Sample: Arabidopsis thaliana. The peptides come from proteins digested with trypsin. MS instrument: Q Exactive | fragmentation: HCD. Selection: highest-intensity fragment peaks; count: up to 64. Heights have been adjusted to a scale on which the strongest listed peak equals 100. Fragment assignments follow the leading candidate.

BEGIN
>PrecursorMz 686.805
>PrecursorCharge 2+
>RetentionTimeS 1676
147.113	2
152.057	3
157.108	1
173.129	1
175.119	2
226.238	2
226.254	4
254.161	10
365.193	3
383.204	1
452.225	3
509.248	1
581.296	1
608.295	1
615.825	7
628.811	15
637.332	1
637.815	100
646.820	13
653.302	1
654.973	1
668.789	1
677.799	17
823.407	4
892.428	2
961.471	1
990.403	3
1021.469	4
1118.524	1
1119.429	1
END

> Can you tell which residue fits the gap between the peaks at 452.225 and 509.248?
Observed 57.023, residue mass 57.021, matched to glycine (G).

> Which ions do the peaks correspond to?
y(1) = 175.119, y(4) = 452.225, y(5) = 509.248, y(7) = 653.302, y(9) = 823.407, y(10) = 990.403, b(2) = 254.161, b(3) = 383.204, y(1)-H2O = 157.108, y(10)-H3PO4 = 892.428, y(11)-H3PO4 = 1021.469, y(12)-H3PO4 = 1118.524, b(3)-H2O = 365.193, prec-H3PO4^2 = 637.815, prec-H2O^2 = 677.799

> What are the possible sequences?
1. RPES(ph)GLGSGYGGR (95%)

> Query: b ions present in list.
b2 and b3.

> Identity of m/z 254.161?
The signal at m/z 254.161 corresponds to b(2), namely the first 2 residues (RP), charge 1+.